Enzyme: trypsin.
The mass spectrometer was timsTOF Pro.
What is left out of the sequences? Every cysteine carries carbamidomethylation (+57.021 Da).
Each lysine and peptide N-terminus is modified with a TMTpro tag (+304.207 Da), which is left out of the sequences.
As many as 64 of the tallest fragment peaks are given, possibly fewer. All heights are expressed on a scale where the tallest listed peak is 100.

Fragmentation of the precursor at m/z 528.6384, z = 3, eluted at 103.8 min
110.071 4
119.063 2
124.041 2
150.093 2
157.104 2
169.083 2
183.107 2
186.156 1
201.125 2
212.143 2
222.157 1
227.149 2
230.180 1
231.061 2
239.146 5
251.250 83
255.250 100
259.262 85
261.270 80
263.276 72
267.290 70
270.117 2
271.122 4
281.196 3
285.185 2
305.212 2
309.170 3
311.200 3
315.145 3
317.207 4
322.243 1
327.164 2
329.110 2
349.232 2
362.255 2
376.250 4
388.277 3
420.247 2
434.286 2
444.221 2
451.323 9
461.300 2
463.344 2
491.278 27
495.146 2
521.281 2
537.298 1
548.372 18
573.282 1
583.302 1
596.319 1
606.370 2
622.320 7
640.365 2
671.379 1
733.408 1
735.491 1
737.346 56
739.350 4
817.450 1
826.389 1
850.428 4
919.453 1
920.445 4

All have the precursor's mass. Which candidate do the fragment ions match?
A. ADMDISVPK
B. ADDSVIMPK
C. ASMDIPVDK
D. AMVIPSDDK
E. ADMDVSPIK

It's A: ADMDISVPK. Matched b and y ions per candidate: 7 for A, 4 for B, 2 for C, 3 for D and 5 for E.

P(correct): 99%
Peak assignments: intact tag (305.212), b(1) (376.250), y(1) (451.323), b(2) (491.278), y(2) (548.372), y(8)-NH3 2+ (596.319), b(3) (622.320), b(4) (737.346), b(5) (850.428), b(6)-H2O (919.453)